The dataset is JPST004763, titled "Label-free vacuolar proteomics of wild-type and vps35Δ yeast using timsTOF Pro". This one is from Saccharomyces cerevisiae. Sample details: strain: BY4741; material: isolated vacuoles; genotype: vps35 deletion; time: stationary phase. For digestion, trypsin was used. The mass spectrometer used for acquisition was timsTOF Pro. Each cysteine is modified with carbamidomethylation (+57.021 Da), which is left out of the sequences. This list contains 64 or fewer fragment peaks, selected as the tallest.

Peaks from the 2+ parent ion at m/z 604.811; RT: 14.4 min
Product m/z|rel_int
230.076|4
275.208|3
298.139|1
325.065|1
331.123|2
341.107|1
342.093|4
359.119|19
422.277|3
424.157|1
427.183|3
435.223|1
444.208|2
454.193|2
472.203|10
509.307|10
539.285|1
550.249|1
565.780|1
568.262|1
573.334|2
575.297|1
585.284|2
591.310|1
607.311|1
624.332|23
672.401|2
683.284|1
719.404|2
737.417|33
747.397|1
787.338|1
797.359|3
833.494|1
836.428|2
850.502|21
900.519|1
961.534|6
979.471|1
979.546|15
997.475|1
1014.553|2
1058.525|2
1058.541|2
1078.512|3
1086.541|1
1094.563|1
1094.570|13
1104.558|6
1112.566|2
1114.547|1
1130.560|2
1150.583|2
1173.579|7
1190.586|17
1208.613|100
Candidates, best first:
  NDELLDSFKK - 99%
Formula: C53H85N13O19 | Monoisotopic mass: 1207.6085 Da | Intensity explained: 78% | Cleavages seen: 8 of 9 | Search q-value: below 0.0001 | Protein's organism: Saccharomyces cerevisiae | Neutral mass: 1207.607 Da
Annotation: 275.208 y2 +KK; 422.277 y3 +F; 509.307 y4 +S; 624.332 y5 +D; 737.417 y6 +L; 850.502 y7 +L; 979.546 y8 +E; 1094.570 y9 +D; 230.076 b2 +ND; 359.119 b3 +E; 472.203 b4 +L; 585.284 b5 +L; 787.338 b7 +DS; 607.311 y5-NH3; 719.404 y6-H2O; 961.534 y8-H2O; 341.107 b3-H2O; 342.093 b3-NH3; 454.193 b4-H2O; 568.262 b5-NH3; 683.284 b6-NH3; 331.123 a3; 444.208 a4; 1208.613 parent